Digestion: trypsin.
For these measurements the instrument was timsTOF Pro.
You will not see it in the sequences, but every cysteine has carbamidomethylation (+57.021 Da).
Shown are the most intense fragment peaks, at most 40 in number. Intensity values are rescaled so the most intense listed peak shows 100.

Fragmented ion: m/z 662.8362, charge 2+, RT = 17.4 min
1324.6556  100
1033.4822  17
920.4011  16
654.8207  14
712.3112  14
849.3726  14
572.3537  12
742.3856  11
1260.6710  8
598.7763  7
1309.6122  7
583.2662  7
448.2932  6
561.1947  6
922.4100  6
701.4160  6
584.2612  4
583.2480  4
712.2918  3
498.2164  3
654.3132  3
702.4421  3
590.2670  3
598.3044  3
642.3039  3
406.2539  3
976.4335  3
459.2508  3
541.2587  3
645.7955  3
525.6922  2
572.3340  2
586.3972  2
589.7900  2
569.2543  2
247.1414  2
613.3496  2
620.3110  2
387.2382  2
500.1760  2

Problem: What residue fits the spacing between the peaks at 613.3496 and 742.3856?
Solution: Peak-to-peak difference 129.0360; matches glutamate (E), residue mass 129.0426.

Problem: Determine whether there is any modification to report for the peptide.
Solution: No reportable modification.

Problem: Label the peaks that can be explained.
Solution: y8 (1033.48), y7 (920.40), y5 (712.31), y6 (849.37), b6 (742.39), y9^2 (598.78), y4 (583.27), precursor-17^2 (654.31), y9-17^2 (590.27), b5 (613.35), b3-18 (387.24)

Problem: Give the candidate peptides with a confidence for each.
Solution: KYLAHEYMNR
ID confidence: probable, 90%
Alternative assignments: none in contention

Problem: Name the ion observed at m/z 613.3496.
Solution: m/z 613.3496 corresponds to b5, i.e. the first 5 residues (KYLAH), charge 1+.

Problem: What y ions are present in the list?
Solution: y4, y5, y6, y7, y8 and y9.

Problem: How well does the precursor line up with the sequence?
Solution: A theoretical m/z of 662.8270 puts the error at +13.9 ppm.

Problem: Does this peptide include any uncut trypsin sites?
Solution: 1; cleavage was missed after K1.